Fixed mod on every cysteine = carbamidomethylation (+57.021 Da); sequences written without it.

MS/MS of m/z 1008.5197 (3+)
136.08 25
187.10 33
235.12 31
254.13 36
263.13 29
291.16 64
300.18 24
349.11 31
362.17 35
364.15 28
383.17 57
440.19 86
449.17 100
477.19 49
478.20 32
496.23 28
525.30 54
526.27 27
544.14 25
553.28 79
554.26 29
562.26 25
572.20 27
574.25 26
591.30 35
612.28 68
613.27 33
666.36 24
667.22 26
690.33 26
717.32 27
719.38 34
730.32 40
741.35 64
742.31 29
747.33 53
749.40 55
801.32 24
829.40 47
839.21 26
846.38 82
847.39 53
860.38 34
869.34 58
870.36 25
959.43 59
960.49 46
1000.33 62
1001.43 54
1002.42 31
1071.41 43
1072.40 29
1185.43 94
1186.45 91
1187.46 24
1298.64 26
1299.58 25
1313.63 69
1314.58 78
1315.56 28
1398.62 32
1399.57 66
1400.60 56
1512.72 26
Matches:
1. VYGQELGVLPGVEGILTINAMQEYSASGK, 99%
Molecular formula: C134H215N33O44S | Mass error: +1.7 ppm | Bonds covered: 18 of 28 | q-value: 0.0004 | From protein: Anion-transporting ATPase (Tery_0875, Q117P6) | Protein positions: 97-125 | Order not shown by the fragments: V1-Y2, G3-L6, P10-G14, S27-K29
Assignments:
* 291.16 = y3 +SGK
* 362.17 = y4 +A
* 449.17 = y5 +S
* 612.28 = y6 +Y
* 741.35 = y7 +E
* 869.34 = y8 +Q
* 1000.33 = y9 +M
* 1071.41 = y10 +A
* 1185.43 = y11 +N
* 1298.64 = y12 +I
* 1399.57 = y13 +T
* 1512.72 = y14 +L
* 263.13 = b2 +VY
* 690.33 = b6
* 747.33 = b7 +G
* 846.38 = b8 +V
* 959.43 = b9 +L
* 1398.62 = b14
* 730.32 = b7-NH3
* 829.40 = b8-NH3
* 235.12 = a2
* 136.08 = immonium Y
* 613.27 = y6 iso1
* 742.31 = y7 iso1
* 847.39 = b8 iso1
* 870.36 = y8 iso1
* 960.49 = b9 iso1
* 1072.40 = y10 iso1
* 1299.58 = y12 iso1
* 1400.60 = y13 iso1

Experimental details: The sample was prepared from Trichodesmium erythraeum IMS101. Sample details: strain: IMS101. Digested with trypsin. Note that the instrument was Orbitrap Fusion. The fragment scans are low resolution (about ±0.5 m/z).